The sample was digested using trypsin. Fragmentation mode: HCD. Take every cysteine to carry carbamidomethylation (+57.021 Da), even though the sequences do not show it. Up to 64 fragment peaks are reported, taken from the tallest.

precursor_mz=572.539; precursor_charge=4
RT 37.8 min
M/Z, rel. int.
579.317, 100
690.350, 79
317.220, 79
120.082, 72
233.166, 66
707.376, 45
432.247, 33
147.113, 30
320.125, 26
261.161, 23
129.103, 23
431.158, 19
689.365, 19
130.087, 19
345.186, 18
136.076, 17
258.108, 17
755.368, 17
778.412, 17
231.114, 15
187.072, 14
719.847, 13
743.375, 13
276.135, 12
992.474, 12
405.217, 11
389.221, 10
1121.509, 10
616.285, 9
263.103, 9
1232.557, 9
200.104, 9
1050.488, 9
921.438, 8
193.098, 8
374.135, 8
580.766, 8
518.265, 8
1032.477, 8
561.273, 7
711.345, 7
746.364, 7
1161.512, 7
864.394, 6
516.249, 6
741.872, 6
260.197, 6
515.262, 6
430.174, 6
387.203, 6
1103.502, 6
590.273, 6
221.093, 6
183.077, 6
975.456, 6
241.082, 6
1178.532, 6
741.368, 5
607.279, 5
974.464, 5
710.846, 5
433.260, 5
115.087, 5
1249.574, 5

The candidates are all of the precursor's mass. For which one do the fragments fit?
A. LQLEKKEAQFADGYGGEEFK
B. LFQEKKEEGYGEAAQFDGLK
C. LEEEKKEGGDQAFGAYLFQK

Choice B (LFQEKKEEGYGEAAQFDGLK).

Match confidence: confident
Assignments: imm F (120.082); y1-H2O (129.103); y1-NH3 (130.087); imm Y (136.076); y1 (147.113); internal-EG (187.072); internal-GY-CO (193.098); internal-AQ (200.104); internal-GY (221.093); a2 (233.166); internal-QE (258.108); y2 (260.197); b2 (261.161); internal-FD (263.103); internal-FQ (276.135); y3 (317.220); internal-FDG (320.125); y6-H2O(2+) (345.186); b3 (389.221); y4 (432.247); b4 (518.265); y5 (579.317); y6-H2O (689.365); y6-NH3 (690.350); y6 (707.376); b12-H2O(2+) (710.846); b12-H2O(2+) iso1 (711.345); b12(2+) (719.847); b13-H2O(2+) (746.364); b13(2+) (755.368); y7 (778.412)